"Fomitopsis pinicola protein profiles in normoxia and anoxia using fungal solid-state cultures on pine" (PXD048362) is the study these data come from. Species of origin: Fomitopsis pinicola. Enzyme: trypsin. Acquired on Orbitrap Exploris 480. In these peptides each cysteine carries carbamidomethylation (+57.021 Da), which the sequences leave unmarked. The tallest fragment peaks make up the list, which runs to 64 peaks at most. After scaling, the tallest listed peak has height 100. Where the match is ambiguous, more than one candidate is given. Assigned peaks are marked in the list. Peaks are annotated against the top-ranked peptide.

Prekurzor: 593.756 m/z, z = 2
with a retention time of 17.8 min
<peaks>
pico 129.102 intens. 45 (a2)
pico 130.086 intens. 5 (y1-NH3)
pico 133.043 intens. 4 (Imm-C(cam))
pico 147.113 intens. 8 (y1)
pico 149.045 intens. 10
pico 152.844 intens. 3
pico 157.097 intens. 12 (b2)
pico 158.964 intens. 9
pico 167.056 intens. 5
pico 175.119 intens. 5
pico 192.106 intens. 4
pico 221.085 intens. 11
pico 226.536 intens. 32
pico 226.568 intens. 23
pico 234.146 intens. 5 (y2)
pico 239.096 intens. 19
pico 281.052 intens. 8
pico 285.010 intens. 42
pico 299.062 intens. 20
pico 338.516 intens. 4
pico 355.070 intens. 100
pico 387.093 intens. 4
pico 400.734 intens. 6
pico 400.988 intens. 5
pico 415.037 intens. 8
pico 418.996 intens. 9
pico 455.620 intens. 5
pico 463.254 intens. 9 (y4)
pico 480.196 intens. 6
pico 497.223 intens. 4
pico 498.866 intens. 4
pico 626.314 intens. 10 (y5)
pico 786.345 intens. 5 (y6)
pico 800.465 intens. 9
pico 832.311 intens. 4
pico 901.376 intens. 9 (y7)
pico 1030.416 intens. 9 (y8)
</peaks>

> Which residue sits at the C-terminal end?
K = lysine.

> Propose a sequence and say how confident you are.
{"GVEDCYTQSK": "almost certain"}

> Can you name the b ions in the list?
b2.

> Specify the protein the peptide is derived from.
Small ribosomal subunit protein uS5 (DAEQUDRAFT_743903, A0A165SLD0, Daedalea quercina), residues 194 to 203 (other genes whose proteins hold it: 1).

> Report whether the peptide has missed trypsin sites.
No missed sites.

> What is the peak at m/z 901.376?
m/z 901.376 is labelled y7, which refers to the last 7 residues (DCYTQSK), charge 1+.